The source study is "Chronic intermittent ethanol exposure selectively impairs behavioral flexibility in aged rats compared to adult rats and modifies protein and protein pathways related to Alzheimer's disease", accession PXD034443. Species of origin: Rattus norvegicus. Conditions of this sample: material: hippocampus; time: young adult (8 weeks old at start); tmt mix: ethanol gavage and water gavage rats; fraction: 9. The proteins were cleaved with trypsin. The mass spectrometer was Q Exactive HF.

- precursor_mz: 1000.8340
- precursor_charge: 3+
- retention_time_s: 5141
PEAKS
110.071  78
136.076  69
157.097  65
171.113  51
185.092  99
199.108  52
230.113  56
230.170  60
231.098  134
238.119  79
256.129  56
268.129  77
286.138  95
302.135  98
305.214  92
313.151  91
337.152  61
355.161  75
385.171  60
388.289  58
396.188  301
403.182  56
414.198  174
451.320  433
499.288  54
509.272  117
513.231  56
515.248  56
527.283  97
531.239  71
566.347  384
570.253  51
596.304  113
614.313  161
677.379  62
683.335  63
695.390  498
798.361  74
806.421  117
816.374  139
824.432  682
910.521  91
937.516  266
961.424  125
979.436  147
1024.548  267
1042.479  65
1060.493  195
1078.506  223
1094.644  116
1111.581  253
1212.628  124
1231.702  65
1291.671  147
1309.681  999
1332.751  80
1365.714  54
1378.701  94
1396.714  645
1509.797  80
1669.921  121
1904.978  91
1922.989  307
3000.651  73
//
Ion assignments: 1309.68 y9 | 824.43 y4 | 1396.71 y10 | 695.39 y3 | 451.32 y1 | 566.35 y2 | 1922.99 y16 | 1024.55 y6 | 937.52 y5 | 1111.58 y7 | 1078.51 b10 | 1060.49 b10-H2O | 414.20 int. QGLD | 979.44 b9 | 1291.67 y9-H2O | 816.37 b8 | 231.10 b2 | 961.42 b9-H2O | 1212.63 y8 | 806.42 y4-H2O | 185.09 int. PS | 302.14 b3 | 527.28 int. PSAGTI | 286.14 int. GLD | 1378.70 y10-H2O | 305.21 whole tag | 313.15 int. PSAG | 1904.98 y16-H2O | 1509.80 y11 | 238.12 int. PSA-H2O | 798.36 b8-H2O | 531.24 b5 | 136.08 Imm-Y | 157.10 int. PS-CO | 683.34 b7-H2O | 677.38 y3-H2O | 385.17 b4-H2O | 256.13 int. PSA | 403.18 b4 | 513.23 b5-H2O | 230.11 int. TQ | 199.11 int. PT | 570.25 b6-H2O | 171.11 int. GL
Potential peptides:
- TEATQGLDYVPSAGTISPTSSLEEDK(tmtpro) (99%)
Molecular formula: C122[13C]7H207N29[15N]2O50; Calculated mass: 2999.4784 Da; Mass error: +0.6 ppm; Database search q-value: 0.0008; Precursor neutral mass: 2999.480 Da; Order not fixed by the main ion series: T1-E2, G6-D8, P11-T15